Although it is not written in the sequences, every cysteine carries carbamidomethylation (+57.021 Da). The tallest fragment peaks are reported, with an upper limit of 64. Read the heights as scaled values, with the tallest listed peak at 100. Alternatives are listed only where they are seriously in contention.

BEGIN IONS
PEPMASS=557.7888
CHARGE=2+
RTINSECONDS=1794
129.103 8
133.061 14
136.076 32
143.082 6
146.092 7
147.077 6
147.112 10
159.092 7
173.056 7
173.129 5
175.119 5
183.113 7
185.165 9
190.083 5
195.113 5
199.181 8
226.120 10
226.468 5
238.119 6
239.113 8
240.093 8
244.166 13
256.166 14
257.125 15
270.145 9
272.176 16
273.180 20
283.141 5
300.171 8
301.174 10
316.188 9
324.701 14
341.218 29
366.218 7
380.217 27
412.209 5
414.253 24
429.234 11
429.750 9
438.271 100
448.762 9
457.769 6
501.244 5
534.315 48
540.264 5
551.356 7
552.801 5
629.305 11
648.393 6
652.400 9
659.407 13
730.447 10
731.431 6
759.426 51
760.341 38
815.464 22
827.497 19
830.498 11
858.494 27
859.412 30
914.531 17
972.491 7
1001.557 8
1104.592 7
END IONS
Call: AAIVMQYYR - firm
PTMs: none | Calculated mass: 1113.5641 Da | Precursor mass error: -0.9 ppm | Matched intensity: 17% | Backbone bonds with an ion: 6 of 8 | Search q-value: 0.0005 | Precursor neutral mass: 1113.563 Da
Peak annotations: imm(Y) 136.076, b2 143.082, y1 175.119, b3 256.166, y3 501.244, y4 629.305, y5 760.341, y6 859.412, y7 972.491

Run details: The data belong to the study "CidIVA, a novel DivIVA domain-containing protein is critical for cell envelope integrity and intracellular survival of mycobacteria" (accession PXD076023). Sample details: organism: Mycobacterium smegmatis; material: cell lysate immunoprecipitate; treatment: anti-FLAG pull-down; time: 12 h growth. Proteolysis: trypsin. Peptides were fragmented with HCD and the spectra were recorded on orbitrap.